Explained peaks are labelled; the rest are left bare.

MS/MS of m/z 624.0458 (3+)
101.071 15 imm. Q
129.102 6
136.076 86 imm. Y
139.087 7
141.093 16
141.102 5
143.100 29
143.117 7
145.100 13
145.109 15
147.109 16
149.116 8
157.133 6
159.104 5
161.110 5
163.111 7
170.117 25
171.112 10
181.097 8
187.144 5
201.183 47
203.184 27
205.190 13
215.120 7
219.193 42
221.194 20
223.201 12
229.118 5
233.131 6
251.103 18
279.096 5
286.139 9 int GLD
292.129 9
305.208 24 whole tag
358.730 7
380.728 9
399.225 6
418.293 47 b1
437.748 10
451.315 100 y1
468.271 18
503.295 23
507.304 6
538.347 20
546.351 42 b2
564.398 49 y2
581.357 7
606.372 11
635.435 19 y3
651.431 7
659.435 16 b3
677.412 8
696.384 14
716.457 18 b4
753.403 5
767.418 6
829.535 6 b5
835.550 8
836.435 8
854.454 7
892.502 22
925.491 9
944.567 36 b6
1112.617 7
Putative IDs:
1. (+304.21)-IQIGLDYQALK(+304.21) (confidence 99%)
Modifications: an iTRAQ 8-plex tag on the N-terminus and an iTRAQ 8-plex tag on K11
Molecular formula: C72[13C]14H144N20[15N]2O23
Calculated mass: 1869.1185 Da
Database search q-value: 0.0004
Organism: Microcystis aeruginosa
Neutral mass: 1869.116 Da

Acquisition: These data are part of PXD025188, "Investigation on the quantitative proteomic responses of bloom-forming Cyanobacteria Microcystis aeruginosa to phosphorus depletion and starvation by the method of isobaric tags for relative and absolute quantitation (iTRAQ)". Material from Microcystis aeruginosa was analysed. Sample conditions: strain: FACHB-905; material: cells; medium: BG-11 with varied phosphorus; time: 7 days; mixed conditions: phosphorus 5.4 mg/L (2 replicates), 0.054 mg/L (3 replicates), 0 mg/L (3 replicates); fraction: SCX fraction 5. Digestion was done with trypsin. MS2 spectra: HCD, acquired on Q Exactive HF.